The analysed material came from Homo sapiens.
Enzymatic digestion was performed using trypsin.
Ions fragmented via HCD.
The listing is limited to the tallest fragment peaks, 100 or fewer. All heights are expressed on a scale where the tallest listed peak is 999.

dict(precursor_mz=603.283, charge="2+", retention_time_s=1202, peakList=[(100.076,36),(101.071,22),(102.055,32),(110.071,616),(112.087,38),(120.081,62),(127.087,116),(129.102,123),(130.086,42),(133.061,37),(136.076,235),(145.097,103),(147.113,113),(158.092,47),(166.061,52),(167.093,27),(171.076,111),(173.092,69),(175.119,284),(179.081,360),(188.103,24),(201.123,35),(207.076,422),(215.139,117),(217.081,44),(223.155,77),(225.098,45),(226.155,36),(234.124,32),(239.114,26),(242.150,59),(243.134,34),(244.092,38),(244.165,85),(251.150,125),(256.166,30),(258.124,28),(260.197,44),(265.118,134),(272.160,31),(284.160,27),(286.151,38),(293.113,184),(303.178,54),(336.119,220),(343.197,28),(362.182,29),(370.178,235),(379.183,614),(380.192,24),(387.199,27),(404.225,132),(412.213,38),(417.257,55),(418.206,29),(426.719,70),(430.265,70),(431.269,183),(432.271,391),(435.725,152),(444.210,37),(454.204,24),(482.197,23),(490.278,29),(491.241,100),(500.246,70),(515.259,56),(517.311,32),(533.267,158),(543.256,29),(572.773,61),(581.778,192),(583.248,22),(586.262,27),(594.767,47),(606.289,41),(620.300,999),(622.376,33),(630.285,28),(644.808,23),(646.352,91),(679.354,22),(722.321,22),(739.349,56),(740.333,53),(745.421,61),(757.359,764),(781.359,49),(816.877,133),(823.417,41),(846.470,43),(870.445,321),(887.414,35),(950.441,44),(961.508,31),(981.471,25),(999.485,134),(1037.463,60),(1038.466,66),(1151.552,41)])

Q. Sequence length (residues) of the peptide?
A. Residues: 9.

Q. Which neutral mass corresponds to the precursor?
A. Computed: 1204.551 Da. Method: (m/z − 1.00728) × 2.

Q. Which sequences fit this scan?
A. {"[+43.0058]-YELHSETQR": "99%"}

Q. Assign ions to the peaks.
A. 101.071 [imm. Q], 102.055 [imm. E], 110.071 [imm. H], 112.087 [imm. R-NH3], 136.076 [imm. Y], 158.092 [y1-NH3], 175.119 [y1], 179.081 [a1], 207.076 [b1], 215.139 [int EL-CO], 217.081 [int SE], 223.155 [int LH-CO], 225.098 [int HS], 243.134 [int EL], 251.150 [int LH], 286.151 [y2-NH3], 303.178 [y2], 336.119 [b2], 362.182 [int ELH-H2O], 370.178 [y6-H2O^2], 379.183 [y6^2], 380.192 [int ELH], 387.199 [y3-NH3], 404.225 [y3], 426.719 [y7-H2O^2], 435.725 [y7^2], 491.241 [y8-H2O^2], 500.246 [y8^2], 515.259 [y4-H2O], 533.267 [y4], 586.262 [b4], 594.767 [precursor-NH3^2], 620.300 [y5], 739.349 [y6-H2O], 740.333 [y6-NH3], 757.359 [y6], 870.445 [y7], 981.471 [y8-H2O], 999.485 [y8]

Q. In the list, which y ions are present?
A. y1, y2, y3, y4, y5, y6, y7 and y8.

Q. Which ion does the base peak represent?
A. The annotation at m/z 620.300 is y5, which stands for the last 5 residues (SETQR), charge 1+.

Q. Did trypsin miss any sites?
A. No site was missed.

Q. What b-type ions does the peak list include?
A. b1, b2 and b4.